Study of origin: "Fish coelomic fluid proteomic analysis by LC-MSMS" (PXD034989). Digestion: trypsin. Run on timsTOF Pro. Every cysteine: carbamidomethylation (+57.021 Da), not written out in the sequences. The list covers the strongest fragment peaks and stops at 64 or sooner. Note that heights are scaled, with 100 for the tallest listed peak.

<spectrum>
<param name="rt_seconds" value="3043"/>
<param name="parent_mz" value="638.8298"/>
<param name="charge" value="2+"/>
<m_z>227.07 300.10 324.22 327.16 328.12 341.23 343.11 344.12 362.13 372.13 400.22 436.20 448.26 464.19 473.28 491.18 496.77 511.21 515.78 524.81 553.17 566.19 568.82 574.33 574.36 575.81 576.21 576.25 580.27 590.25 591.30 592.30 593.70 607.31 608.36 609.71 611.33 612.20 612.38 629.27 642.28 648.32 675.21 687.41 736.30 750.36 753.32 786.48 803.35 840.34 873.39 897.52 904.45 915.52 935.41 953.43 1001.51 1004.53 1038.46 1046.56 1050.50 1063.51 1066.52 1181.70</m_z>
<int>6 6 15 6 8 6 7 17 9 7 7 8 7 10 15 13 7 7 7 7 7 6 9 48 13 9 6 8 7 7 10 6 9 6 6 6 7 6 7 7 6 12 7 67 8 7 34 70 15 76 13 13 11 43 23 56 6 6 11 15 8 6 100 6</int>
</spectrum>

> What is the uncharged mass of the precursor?
1275.645 Da, from (m/z − 1.00728) × 2.

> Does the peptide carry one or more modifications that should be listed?
No, there is none to report.

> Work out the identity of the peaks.
y4 (473.28), y5 (574.33), y6 (687.41), y7 (786.48), y8 (915.52), y9 (1046.56), b3 (362.13), b4 (491.18), b5 (590.25), y8-H2O (897.52), b3-H2O (344.12)

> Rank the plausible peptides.
ETMEVLTGQIR
Estimated confidence: 0.99
Other possibilities: none found

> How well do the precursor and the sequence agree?
Calc. m/z 638.8319, error -3.3 ppm.

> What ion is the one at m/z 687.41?
mz=687.41; ion=y6; description=the last 6 residues (LTGQIR), charge 1+

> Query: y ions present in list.
y4, y5, y6, y7, y8 and y9.

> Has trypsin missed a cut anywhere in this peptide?
Missed sites: 0.